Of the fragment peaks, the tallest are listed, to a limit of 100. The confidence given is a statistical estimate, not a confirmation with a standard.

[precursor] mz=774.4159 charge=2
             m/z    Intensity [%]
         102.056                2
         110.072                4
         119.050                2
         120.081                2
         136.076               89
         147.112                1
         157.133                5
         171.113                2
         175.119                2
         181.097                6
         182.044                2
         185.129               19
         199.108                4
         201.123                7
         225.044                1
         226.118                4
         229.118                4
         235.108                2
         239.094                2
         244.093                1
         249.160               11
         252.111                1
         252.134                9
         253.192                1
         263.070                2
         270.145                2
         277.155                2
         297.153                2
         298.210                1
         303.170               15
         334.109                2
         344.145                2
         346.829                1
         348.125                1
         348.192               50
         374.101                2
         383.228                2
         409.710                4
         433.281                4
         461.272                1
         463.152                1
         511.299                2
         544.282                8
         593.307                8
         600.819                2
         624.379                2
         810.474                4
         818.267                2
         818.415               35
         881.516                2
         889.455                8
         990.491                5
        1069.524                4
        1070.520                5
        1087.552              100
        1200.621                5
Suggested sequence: LAYLPTAPQPFSSR
Est. probability: 99%
Modifications: none; Elemental formula: C72H110N18O20; Calculated mass: 1546.8144 Da; Error: +1.9 ppm; Intensity explained: 85%; Cleavages seen: 8 of 13; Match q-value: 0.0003; Neutral mass: 1546.817 Da; Residues the ladder does not order: L1-A2, P8-Q9, P10-S13
Peaks accounted for:
- y1, 175.12
- y5, 593.31
- y7, 818.42
- y7++, 409.71
- y8, 889.46
- y9, 990.49
- y10, 1087.55
- y10++, 544.28
- y11, 1200.62
- y11++, 600.82
- b2, 185.13
- b3, 348.19
- b4, 461.27
- y10-H2O, 1069.52
- y10-NH3, 1070.52
- a2, 157.13
- a4, 433.28
- int PT-CO, 171.11
- int PT-H2O, 181.10
- int PT, 199.11
- int PQ, 226.12
- int AY, 235.11
- int YL-CO, 249.16
- int PTA-H2O, 252.13
- int PTA, 270.15
- int YL, 277.16
- int APQ, 297.15
- int LPTA, 383.23
- Imm-F, 120.08
- Imm-Y, 136.08

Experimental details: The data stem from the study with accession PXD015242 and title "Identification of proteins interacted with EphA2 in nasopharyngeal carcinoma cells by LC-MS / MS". Taxon: Homo sapiens. Sample conditions: strain: 5-8F nasopharyngeal carcinoma cell line; material: cell lysate; health: nasopharyngeal carcinoma; extract: anti-EphA2 co-immunoprecipitate, SDS-PAGE in-gel tryptic digest. enzyme=trypsin. Note that the data were acquired on Q Exactive with HCD fragmentation.